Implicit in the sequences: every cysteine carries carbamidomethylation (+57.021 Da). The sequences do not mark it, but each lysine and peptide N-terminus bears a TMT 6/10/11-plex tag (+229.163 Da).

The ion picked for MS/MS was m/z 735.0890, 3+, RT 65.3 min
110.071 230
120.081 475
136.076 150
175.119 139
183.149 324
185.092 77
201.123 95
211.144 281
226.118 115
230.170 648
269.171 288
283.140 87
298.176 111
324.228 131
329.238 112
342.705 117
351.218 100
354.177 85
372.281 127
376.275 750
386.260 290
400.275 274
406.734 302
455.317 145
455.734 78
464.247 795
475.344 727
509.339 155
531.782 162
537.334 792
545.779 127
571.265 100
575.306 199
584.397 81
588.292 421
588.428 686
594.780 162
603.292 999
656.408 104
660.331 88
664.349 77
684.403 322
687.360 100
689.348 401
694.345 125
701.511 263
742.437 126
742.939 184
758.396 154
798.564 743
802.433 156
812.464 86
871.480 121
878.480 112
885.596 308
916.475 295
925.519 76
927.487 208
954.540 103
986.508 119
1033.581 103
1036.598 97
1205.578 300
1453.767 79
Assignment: GIHFQDYDISPLLVK
Estimated confidence: 0.99
PTMs: only the fixed ones
Theoretical neutral mass: 2202.2454 Da
Mass error: -0.1 ppm
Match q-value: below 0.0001
Source protein: 15-hydroxyprostaglandin dehydrogenase [NAD(+)] (Hpgd, Q8VCC1)
Location: 250-264
Organism: Mus musculus
Precursor neutral mass: 2202.245 Da
Order taken from the database: G1-I2
Assigned peaks: y1 376.275; y2 475.344; y3 588.428; y4 701.511; y5 798.564; y6 885.596; b2 400.275; b3 537.334; b3++ 269.171; b4 684.403; b4++ 342.705; b5 812.464; b5++ 406.734; b6 927.487; b6++ 464.247; b7++ 545.779; b8 1205.578; b8++ 603.292; b6-NH3++ 455.734; b8-NH3++ 594.780; b10-H2O++ 694.345; a2 372.281; a3 509.339; a4 656.408; int(PL-CO) 183.149; int(SP) 185.092; int(IS) 201.123; int(PL) 211.144; int(ISP) 298.176; int(PLL) 324.228; H immonium 110.071; F immonium 120.081; Y immonium 136.076; intact tag 230.170
Further peaks fit a co-eluting peptide: VMDNLNLPKPQQIDIAVPANMR/4 at m/z 734.66, with y1 175.119; b3 575.306; y5 588.292; y6 687.360; b4 689.348; y7 758.396; b5 802.433; y8 871.480; b6 916.475; y9 986.508

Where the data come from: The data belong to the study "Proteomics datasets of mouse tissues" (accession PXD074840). Sample from Mus musculus. Recorded for this sample: strain: C57BL/6N; sex: male and female mixed in TMT set. The protease used was trypsin. Data were collected with HCD fragmentation on Orbitrap Exploris 240.